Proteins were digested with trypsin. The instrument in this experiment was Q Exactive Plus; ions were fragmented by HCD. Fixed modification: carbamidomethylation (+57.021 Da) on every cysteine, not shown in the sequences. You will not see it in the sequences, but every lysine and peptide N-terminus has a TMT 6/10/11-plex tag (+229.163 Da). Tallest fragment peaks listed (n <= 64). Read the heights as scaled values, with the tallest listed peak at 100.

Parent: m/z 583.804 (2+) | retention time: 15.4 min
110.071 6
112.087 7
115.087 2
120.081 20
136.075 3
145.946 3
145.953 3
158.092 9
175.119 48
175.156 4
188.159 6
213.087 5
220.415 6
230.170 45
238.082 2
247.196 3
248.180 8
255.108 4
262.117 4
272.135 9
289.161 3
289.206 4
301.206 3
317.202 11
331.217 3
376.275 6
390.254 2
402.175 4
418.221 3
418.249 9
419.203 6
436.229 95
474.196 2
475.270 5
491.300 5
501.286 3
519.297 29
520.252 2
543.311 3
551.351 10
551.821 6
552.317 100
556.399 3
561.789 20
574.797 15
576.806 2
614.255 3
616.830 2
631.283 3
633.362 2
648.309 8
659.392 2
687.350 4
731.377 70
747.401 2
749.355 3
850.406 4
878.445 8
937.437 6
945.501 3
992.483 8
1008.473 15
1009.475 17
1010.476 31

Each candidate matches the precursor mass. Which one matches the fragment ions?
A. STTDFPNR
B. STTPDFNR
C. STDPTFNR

The answer is B.

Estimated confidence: almost certain
Assignments: 175.12 is y1, 289.16 is y2, 436.23 is y3, 648.31 is y5, 749.36 is y6, 850.41 is y7, 317.20 is b1, 418.25 is b2, 519.30 is b3, 731.38 is b5, 878.45 is b6, 992.48 is b7, 158.09 is y1-NH3, 272.14 is y2-NH3, 418.22 is y3-H2O, 419.20 is y3-NH3, 631.28 is y5-NH3, 501.29 is b3-H2O, 289.21 is a1, 390.25 is a2, 491.30 is a3, 574.80 is prec-H2O²⁺, 213.09 is PD internal, 262.12 is FN internal, 474.20 is PDFN internal, 112.09 is imm R-NH3, 120.08 is imm F, 230.17 is tag ion